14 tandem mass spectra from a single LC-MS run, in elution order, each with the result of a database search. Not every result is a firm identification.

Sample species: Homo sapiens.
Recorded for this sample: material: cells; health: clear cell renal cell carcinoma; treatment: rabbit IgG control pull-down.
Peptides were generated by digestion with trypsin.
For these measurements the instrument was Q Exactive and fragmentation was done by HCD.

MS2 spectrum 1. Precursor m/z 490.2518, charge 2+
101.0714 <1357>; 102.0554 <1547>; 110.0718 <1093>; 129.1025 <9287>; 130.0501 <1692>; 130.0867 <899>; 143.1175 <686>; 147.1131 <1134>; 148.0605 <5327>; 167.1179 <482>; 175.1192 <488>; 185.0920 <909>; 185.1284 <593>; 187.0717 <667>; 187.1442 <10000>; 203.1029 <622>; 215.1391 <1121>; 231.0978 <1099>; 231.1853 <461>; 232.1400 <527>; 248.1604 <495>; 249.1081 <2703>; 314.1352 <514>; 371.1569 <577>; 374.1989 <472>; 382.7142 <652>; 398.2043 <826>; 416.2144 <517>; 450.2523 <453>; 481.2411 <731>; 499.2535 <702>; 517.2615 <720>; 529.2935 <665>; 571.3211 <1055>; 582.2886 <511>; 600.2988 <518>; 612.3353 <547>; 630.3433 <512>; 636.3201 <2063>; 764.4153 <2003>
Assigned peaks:
148.0605  y1 +E
249.1081  y2 +T
215.1391  b2 +TL
529.2935  b5 +KGE
630.3433  b6 +T
130.0501  y1-H2O
231.0978  y2-H2O
612.3353  b6-H2O
187.1442  a2
481.2411  prec-H2O++
185.0920  int(TT-H2O)
187.0717  int(GE)
203.1029  int(TT)
416.2144  int(KGET)
102.0554  imm E
Candidate: TLKGETTTE (0.99)

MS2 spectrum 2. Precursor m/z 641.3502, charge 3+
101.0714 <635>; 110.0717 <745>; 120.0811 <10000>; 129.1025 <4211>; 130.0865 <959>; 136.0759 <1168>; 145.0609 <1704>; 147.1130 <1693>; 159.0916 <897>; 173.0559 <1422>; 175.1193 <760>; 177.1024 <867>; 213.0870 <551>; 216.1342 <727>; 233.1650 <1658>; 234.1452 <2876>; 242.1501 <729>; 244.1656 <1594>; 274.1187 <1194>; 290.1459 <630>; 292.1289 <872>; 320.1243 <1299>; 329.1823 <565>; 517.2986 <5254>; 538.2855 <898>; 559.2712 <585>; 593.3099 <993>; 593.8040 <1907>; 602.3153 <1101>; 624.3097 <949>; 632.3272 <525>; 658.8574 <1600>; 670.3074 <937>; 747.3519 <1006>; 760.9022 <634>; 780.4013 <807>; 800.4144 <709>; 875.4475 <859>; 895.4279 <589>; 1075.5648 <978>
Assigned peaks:
147.1130  y1 +K
875.4475  b7
1075.5648  b9 +LS
538.2855  b9++
602.3153  b10++ +Q
129.1025  y1-H2O
130.0865  y1-NH3
593.3099  b10-H2O++
593.8040  b10-NH3++
101.0714  imm Q
Candidate: ERMTTKQLSQELESLK isolated at M+1 (0.70); else LELQGPRGSPNARSQPSK (0.05)
Different peptides fit this precursor.

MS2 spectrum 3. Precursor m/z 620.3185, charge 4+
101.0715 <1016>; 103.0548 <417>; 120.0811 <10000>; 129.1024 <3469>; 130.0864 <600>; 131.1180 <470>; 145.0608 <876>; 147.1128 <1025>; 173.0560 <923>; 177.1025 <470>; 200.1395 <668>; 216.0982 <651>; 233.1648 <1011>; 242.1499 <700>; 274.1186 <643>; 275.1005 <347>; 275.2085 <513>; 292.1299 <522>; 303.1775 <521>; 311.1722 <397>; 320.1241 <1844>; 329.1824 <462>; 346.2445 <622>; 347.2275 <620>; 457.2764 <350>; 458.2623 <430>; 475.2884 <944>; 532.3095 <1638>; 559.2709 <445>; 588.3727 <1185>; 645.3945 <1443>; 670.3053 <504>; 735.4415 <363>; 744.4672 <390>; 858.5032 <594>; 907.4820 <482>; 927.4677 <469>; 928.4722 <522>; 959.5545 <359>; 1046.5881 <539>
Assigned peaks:
147.1128  y1 +K
275.2085  y2 +K
346.2445  y3 +A
475.2884  y4 +E
532.3095  y5 +G
645.3945  y6 +L
744.4672  y7 +V
858.5032  y8 +N
959.5545  y9 +T
1046.5881  y10 +S
173.0560  b2 +N(+0.98)G
320.1241  b3 +F
129.1024  y1-H2O
130.0864  y1-NH3
457.2764  y4-H2O
458.2623  y4-NH3
145.0608  a2
292.1299  a3
200.1395  int(AK)
216.0982  int(QS)
242.1499  int(IQ)
311.1722  int(IQS-H2O)
329.1824  int(IQS)
101.0715  imm Q
120.0811  imm F
Candidate: N(+0.98)GFIQSLKDDPSQSTNVLGEAKK isolated at M+1 (0.80); else N(+0.98)GFIQ(+0.98)SLKDDPSQSTNVLGEAKK (0.05)
Either deamidation, or the instrument picked a heavier isotope.

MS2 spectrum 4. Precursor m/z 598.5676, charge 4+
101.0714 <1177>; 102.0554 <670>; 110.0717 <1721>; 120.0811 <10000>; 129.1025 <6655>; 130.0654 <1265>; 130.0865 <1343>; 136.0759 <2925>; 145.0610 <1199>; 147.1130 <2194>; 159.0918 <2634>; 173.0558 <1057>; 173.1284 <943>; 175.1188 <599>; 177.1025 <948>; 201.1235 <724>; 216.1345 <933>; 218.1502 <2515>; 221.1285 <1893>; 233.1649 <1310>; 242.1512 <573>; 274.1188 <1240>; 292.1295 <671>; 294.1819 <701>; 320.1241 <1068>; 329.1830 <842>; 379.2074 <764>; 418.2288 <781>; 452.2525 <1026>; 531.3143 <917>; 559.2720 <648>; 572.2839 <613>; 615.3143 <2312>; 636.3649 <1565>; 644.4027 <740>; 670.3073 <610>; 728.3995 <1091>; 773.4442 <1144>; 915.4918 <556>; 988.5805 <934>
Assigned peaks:
147.1130  y1 +K
218.1502  y2 +A
418.2288  y4 +AE
531.3143  y5 +L
644.4027  y6 +I
773.4442  y7 +E
636.3649  y12++
915.4918  y17++
173.0558  b2 +N(+0.98)G
320.1241  b3 +F
129.1025  y1-H2O
130.0865  y1-NH3
201.1235  y2-NH3
329.1830  y3-H2O
145.0610  a2
292.1295  a3
216.1345  int(SK)
242.1512  int(IQ)
101.0714  imm Q
102.0554  imm E
120.0811  imm F
Candidate: N(+0.98)GFIQSLKDDPSVSKEILAEAK isolated at M+1 (0.90)

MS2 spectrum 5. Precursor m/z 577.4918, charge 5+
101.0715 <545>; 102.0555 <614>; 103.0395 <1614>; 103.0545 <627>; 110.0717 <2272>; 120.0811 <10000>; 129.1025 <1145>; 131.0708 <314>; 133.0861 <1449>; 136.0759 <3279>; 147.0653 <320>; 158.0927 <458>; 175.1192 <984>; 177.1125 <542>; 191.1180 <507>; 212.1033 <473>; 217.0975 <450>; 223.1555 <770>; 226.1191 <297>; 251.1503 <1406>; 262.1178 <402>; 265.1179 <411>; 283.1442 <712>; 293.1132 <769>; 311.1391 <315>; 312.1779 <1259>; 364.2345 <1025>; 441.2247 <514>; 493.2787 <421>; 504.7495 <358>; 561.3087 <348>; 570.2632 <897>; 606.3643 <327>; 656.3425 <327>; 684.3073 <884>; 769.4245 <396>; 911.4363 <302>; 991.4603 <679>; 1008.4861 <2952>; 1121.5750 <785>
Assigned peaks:
175.1192  y1 +R
684.3073  y5
911.4363  y7 +NL
1008.4861  y8 +P
504.7495  y8++
1121.5750  y9 +L
262.1178  b2 +FN
158.0927  y1-NH3
991.4603  y8-NH3
101.0715  imm Q
102.0555  imm E
110.0717  imm H
120.0811  imm F
136.0759  imm Y
Candidate: FNKEQQNAFYEILHLPNLTEEQR, carrying a sodium ion in place of a proton (+21.982 Da) at an undetermined site (0.40)

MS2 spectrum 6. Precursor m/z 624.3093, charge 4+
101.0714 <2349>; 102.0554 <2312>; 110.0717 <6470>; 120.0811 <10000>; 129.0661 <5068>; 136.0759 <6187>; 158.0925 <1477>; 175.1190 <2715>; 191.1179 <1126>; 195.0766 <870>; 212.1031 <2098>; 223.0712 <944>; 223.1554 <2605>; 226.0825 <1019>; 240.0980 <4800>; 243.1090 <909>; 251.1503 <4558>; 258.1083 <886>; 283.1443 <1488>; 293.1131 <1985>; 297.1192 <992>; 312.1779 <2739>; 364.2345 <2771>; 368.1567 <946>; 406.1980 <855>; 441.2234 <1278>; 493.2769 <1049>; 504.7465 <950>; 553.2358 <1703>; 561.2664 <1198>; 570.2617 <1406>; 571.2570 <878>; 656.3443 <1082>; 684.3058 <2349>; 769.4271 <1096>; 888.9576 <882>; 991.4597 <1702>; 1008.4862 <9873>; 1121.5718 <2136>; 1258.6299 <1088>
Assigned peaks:
175.1190  y1 +R
684.3058  y5
1008.4862  y8 +PNL
504.7465  y8++
1121.5718  y9 +L
1258.6299  y10 +H
888.9576  y14++
258.1083  b2 +EQ
571.2570  b5 +QNA
158.0925  y1-NH3
991.4597  y8-NH3
240.0980  b2-H2O
368.1567  b3-H2O
553.2358  b5-H2O
102.0554  a1
101.0714  imm Q
110.0717  imm H
120.0811  imm F
136.0759  imm Y
Candidate: EQQNAFYEILHLPNLTEEQR with a sodium ion in place of a proton (+21.982 Da); the site is not settled (0.40)

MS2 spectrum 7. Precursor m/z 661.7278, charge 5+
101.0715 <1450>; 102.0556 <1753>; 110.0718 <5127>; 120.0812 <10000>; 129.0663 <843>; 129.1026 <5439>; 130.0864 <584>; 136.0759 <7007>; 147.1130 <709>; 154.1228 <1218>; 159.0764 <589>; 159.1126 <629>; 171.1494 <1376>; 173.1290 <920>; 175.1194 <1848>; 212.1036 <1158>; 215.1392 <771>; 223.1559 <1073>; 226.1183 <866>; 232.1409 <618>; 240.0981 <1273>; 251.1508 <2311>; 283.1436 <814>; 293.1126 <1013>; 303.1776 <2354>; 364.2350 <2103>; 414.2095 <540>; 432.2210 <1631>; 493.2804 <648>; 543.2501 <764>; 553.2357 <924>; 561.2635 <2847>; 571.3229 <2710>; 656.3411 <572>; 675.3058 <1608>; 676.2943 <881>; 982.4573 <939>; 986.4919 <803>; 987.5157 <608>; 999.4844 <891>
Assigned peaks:
175.1194  y1 +R
303.1776  y2 +Q
432.2210  y3 +E
561.2635  y4 +E
675.3058  y5 +N
999.4844  y8 +PNL
414.2095  y3-H2O
543.2501  y4-H2O
982.4573  y8-NH3
159.0764  a2
212.1036  int(PN)
223.1559  int(LH-CO)
251.1508  int(LH)
293.1126  int(YE)
364.2350  int(ILH)
493.2804  int(EILH)
101.0715  imm Q
102.0556  imm E
110.0718  imm H
120.0812  imm F
136.0759  imm Y
Candidate: ADNKFN(+0.98)KEQQNAFYEILHLPNLNEEQR isolated at M+1 (0.35); else ADNKFNKEQ(+0.98)QNAFYEILHLPNLNEEQR isolated at M+1 (0.10)

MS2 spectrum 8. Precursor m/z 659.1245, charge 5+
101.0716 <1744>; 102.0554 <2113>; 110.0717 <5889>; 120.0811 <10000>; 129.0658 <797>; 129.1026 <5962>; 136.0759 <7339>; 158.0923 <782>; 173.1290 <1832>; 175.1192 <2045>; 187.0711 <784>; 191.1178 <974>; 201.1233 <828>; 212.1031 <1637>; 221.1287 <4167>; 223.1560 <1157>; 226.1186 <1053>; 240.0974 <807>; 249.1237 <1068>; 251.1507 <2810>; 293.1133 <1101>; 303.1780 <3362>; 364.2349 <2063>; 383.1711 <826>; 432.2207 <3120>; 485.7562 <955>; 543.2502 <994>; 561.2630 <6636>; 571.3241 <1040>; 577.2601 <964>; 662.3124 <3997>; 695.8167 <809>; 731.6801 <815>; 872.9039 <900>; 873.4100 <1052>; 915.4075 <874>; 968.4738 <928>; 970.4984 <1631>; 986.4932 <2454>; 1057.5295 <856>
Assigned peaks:
175.1192  y1 +R
303.1780  y2 +Q
432.2207  y3 +E
561.2630  y4 +E
662.3124  y5 +T
986.4932  y8 +PNL
187.0711  b2 +AD
577.2601  b5 +N(+0.98)KF
695.8167  b12++
915.4075  b15++ +FYE
731.6801  b18+++ +ILH
158.0923  y1-NH3
543.2502  y4-H2O
968.4738  y8-H2O
212.1031  int(PN)
223.1560  int(LH-CO)
251.1507  int(LH)
293.1133  int(YE)
364.2349  int(ILH)
101.0716  imm Q
102.0554  imm E
110.0717  imm H
120.0811  imm F
136.0759  imm Y
Candidate: ADN(+0.98)KFNKEQQN(+0.98)AFYEILHLPNLTEEQR (0.30); else ADN(+0.98)KFN(+0.98)KEQQNAFYEILHLPNLTEEQR (0.20); else ADN(+0.98)KFNKEQQ(+0.98)NAFYEILHLPNLTEEQR (0.10); else ADN(+0.98)KFNKEQ(+0.98)QNAFYEILHLPNLTEEQR (0.10)
Positional isomers that this scan does not fully resolve.

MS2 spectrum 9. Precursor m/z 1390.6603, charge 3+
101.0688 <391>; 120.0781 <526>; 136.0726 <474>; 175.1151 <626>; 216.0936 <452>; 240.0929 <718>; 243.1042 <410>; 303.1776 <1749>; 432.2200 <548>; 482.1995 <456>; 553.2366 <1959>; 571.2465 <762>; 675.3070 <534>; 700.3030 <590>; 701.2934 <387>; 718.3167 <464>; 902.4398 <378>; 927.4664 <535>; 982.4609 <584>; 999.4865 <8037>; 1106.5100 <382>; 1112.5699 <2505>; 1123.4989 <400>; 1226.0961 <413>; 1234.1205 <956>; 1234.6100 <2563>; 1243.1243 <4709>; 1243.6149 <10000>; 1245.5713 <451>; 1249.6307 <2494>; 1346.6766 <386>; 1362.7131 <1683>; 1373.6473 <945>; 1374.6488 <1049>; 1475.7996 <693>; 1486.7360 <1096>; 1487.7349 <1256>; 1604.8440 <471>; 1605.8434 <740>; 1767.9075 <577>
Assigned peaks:
303.1776  y2 +QR
432.2200  y3 +E
675.3070  y5 +NE
902.4398  y7 +NL
999.4865  y8 +P
1373.6473  y11 +LNM(+15.99)
1486.7360  y12 +I
982.4609  y8-NH3
1374.6488  y11 isotope
1487.7349  y12 isotope
Candidate: LNESQAPKADNNFNKEQQNAFYEILNM(+15.99)PNLNEEQR isolated at M+3 (0.40)

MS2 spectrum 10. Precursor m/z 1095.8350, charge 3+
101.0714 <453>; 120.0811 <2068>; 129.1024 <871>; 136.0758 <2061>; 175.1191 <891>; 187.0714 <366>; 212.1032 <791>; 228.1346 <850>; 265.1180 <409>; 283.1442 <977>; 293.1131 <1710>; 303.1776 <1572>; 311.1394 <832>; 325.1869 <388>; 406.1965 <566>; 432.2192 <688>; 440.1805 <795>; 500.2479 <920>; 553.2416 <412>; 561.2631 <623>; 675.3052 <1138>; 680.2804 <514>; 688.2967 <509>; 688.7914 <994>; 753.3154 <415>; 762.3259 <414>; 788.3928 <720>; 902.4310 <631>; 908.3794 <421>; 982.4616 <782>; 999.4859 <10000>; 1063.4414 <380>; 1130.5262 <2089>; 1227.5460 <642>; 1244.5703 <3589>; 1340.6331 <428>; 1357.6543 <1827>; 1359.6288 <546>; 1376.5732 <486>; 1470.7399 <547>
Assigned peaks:
175.1191  y1 +R
303.1776  y2 +Q
432.2192  y3 +E
561.2631  y4 +E
675.3052  y5 +N
788.3928  y6 +L
902.4310  y7 +N
999.4859  y8 +P
500.2479  y8++
1130.5262  y9 +M
1244.5703  y10 +N
1357.6543  y11 +L
1470.7399  y12 +I
187.0714  b2 +AD
1063.4414  b9
1376.5732  b12 +QNA
688.7914  b12++
762.3259  b13++ +F
908.3794  b15++ +YE
982.4616  y8-NH3
1227.5460  y10-NH3
1340.6331  y11-NH3
680.2804  b12-NH3++
753.3154  b13-H2O++
212.1032  int(PN)
228.1346  int(LN)
265.1180  int(YE-CO)
283.1442  int(FY-CO)
293.1131  int(YE)
311.1394  int(FY)
325.1869  int(PNL)
406.1965  int(YEI)
440.1805  int(FYE)
101.0714  imm Q
120.0811  imm F
136.0758  imm Y
Candidate: ADNN(+0.98)FN(+0.98)KEQQNAFYEILNMPNLNEEQR (0.15); else ADN(+0.98)N(+0.98)FNKEQQNAFYEILNMPNLNEEQR (0.15); else ADN(+0.98)NFN(+0.98)KEQQNAFYEILNMPNLNEEQR (0.15); else ADNN(+0.98)FNKEQQN(+0.98)AFYEILNMPNLNEEQR (0.05)
Positional isomers that this scan does not fully resolve.

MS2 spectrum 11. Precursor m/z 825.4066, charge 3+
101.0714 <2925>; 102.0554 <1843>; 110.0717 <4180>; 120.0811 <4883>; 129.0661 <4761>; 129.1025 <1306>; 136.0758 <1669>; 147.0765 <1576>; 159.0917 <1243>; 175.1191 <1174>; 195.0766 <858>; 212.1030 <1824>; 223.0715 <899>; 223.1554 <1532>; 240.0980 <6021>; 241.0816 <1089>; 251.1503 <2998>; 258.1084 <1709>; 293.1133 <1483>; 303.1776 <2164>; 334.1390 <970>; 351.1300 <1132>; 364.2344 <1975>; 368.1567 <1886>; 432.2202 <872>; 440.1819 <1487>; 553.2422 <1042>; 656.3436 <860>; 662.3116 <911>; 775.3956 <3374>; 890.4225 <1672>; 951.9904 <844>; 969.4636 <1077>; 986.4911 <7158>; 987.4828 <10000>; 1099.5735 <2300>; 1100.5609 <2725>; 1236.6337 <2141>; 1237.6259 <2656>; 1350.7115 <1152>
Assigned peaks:
175.1191  y1 +R
303.1776  y2 +Q
432.2202  y3 +E
662.3116  y5 +TE
775.3956  y6 +L
890.4225  y7 +N(+0.98)
987.4828  y8 +P
1100.5609  y9 +L
1237.6259  y10 +H
1350.7115  y11 +L
951.9904  y15++
258.1084  b2 +EQ
969.4636  y8-H2O
240.0980  b2-H2O
241.0816  b2-NH3
368.1567  b3-H2O
553.2422  b5-H2O
102.0554  a1
223.1554  int(LH-CO)
251.1503  int(LH)
293.1133  int(YE)
364.2344  int(ILH)
440.1819  int(FYE)
101.0714  imm Q
110.0717  imm H
120.0811  imm F
136.0758  imm Y
Candidate: EQQNAFYEILHLPN(+0.98)LTEEQR isolated at M+1 (0.90)

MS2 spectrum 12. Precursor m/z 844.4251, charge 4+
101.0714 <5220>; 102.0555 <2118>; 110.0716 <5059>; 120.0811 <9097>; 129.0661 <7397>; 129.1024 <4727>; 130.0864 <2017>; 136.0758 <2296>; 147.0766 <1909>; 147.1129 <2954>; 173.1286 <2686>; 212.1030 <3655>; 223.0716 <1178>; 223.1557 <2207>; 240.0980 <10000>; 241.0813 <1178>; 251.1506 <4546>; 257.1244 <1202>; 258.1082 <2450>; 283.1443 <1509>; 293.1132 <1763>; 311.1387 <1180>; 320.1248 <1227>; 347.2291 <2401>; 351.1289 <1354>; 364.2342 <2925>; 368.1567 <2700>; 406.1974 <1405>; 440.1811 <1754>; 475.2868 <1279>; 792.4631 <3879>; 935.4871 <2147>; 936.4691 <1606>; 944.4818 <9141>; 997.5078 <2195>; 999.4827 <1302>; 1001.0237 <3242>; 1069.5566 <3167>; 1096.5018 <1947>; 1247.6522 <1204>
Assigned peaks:
147.1129  y1 +K
347.2291  y3 +SL
475.2868  y4 +Q
792.4631  y7 +GFI
944.4818  y16++
1001.0237  y17++ +L
1069.5566  y18++ +H
258.1082  b2 +EQ
129.1024  y1-H2O
130.0864  y1-NH3
240.0980  b2-H2O
241.0813  b2-NH3
368.1567  b3-H2O
102.0555  a1
212.1030  int(PN)
223.1557  int(LH-CO)
251.1506  int(LH)
257.1244  int(QQ)
283.1443  int(FY-CO)
293.1132  int(YE)
311.1387  int(FY)
320.1248  int(N(+0.98)GF)
364.2342  int(ILH)
406.1974  int(YEI)
440.1811  int(FYE)
101.0714  imm Q
110.0716  imm H
120.0811  imm F
136.0758  imm Y
Candidate: EQQNAFYEILHLPNLNEEQRN(+0.98)GFIQSLK isolated at M+1 (0.50); else EQQN(+0.98)AFYEILHLPNLNEEQRN(+0.98)GFIQSLK (0.30)

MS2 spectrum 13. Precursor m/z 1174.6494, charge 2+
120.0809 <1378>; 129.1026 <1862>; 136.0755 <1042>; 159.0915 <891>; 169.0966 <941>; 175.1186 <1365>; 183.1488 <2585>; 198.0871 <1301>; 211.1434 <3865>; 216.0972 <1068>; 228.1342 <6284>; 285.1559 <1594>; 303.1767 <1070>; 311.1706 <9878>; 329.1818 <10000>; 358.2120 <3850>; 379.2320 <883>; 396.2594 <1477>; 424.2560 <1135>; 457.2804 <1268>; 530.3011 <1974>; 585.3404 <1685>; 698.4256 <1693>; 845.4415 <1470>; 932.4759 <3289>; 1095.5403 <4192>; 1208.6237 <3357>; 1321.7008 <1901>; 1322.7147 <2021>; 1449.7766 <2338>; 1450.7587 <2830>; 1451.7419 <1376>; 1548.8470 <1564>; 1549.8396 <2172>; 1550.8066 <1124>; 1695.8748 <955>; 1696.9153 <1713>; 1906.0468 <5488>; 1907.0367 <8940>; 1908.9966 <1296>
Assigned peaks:
175.1186  y1 +R
303.1767  y2 +Q
530.3011  y4 +NI
845.4415  y7 +SVE
932.4759  y8 +S
1095.5403  y9 +Y
1208.6237  y10 +L
1321.7008  y11 +L
1449.7766  y12 +Q
1548.8470  y13 +V
1695.8748  y14 +F
1906.0468  y16 +PL
228.1342  b2 +LN
329.1818  b3 +T
311.1706  b3-H2O
424.2560  b4-H2O
183.1488  int(IP-CO)
198.0871  int(NT-H2O)
211.1434  int(IP)
216.0972  int(NT)
358.2120  int(PLF)
457.2804  int(PLFV)
585.3404  int(PLFVQ)
698.4256  int(PLFVQL)
120.0809  imm F
136.0755  imm Y
1322.7147  y11 isotope
1549.8396  y13 isotope
1907.0367  y16 isotope
Candidate: LNTIPLFVQLLYSSVENIQR isolated at M+1 (0.70); else LNTIPLFVQ(+0.98)LLYSSVENIQR (0.15)
Either deamidation, or the instrument picked a heavier isotope.

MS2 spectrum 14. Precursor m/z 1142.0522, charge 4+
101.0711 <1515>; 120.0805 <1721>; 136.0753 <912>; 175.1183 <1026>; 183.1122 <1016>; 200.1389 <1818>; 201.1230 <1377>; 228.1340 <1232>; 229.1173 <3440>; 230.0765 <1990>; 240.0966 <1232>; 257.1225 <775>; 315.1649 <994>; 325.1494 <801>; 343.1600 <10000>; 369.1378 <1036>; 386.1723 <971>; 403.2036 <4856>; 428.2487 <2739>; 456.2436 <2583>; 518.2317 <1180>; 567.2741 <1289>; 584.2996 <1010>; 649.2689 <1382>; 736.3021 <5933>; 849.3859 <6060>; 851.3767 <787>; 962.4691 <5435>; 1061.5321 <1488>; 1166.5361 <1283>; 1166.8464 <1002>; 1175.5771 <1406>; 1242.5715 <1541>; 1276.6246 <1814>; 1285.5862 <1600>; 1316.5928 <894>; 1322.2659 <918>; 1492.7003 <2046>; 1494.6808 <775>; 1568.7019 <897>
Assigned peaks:
175.1183  y1 +R
403.2036  y3 +NN
518.2317  y4 +D
649.2689  y5 +M
736.3021  y6 +S
849.3859  y7 +L
962.4691  y8 +I
1061.5321  y9 +V
1175.5771  y10 +N
1276.6246  y11 +T
1492.7003  y13 +SE
229.1173  b2 +LD
343.1600  b3 +N
456.2436  b4 +L
584.2996  b5 +Q
386.1723  y3-NH3
325.1494  b3-H2O
567.2741  b5-NH3
201.1230  a2
315.1649  a3
428.2487  a4
200.1389  int(NL-CO)
228.1340  int(NL)
230.0765  int(DN)
257.1225  int(QQ)
101.0711  imm Q
120.0805  imm F
136.0753  imm Y
Candidate: LDNLQQEIDFLTALYQAELSQM(+15.99)QTQISETNVILSMDNNR + a sodium ion in place of a proton (+21.982 Da) (site open) (0.40)